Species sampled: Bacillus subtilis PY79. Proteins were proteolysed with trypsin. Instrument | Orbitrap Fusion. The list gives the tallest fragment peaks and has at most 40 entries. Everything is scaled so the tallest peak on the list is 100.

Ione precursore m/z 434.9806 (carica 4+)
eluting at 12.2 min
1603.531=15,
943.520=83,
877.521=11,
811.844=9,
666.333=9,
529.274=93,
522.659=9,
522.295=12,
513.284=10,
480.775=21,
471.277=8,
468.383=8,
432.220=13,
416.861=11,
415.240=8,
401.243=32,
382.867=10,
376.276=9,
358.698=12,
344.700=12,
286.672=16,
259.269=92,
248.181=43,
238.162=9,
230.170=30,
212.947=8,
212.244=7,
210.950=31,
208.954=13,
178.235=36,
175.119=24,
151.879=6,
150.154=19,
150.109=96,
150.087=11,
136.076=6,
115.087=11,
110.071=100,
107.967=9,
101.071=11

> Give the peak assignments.
175.119 y1; 432.220 y3; 529.274 y4; 666.333 y5; 286.672 b3 2+; 358.698 b5 2+; 415.240 b6 2+; 943.520 b7; 101.071 immonium Q; 110.071 immonium H; 230.170 cleaved tag

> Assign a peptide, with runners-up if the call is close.
(tmt)-RADGSINQHPQER [confident]